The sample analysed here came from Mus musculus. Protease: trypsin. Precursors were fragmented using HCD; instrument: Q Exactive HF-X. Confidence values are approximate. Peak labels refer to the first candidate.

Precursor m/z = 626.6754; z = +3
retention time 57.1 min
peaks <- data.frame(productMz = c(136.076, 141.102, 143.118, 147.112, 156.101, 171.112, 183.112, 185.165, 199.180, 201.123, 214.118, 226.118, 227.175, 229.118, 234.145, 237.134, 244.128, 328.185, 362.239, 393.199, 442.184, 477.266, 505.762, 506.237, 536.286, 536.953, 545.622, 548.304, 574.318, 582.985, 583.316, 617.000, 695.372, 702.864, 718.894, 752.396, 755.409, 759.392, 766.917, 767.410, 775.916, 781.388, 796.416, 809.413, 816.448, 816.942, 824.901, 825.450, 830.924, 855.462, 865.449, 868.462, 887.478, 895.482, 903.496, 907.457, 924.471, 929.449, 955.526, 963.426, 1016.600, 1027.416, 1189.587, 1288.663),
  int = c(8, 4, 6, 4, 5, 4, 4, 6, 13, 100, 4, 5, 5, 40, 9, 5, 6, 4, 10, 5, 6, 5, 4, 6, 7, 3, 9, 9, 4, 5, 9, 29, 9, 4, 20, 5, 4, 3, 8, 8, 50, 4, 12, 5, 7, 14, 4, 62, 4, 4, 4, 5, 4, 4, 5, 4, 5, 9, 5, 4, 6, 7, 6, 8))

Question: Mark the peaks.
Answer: 147.112 y1; 234.145 y2; 362.239 y3; 477.266 y4; 548.304 y5; 695.372 y6; 796.416 y7; 924.471 y8; 718.894 y13^2+; 775.916 y14^2+; 825.450 y15^2+; 229.118 b2; 328.185 b3; 855.462 b8; 907.457 y8-17; 766.917 y14-18^2+; 767.410 y14-17^2+; 816.448 y15-18^2+; 816.942 y15-17^2+; 583.316 b11-18^2+; 201.123 a2; 143.118 internal GL-28; 171.112 internal GL; 214.118 internal VN; 244.128 internal DK

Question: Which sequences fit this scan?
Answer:
  DIVNGLRSVQTFADKSK | confident, 99%

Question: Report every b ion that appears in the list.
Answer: b2, b3 and b8.

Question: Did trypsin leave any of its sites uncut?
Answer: After R7 and K15; 2 in total.

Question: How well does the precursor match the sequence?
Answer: Expected m/z 626.6742; deviation +2.0 ppm.

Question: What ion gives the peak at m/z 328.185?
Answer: For m/z 328.185, the assignment is b3: the first 3 residues (DIV), charge 1+.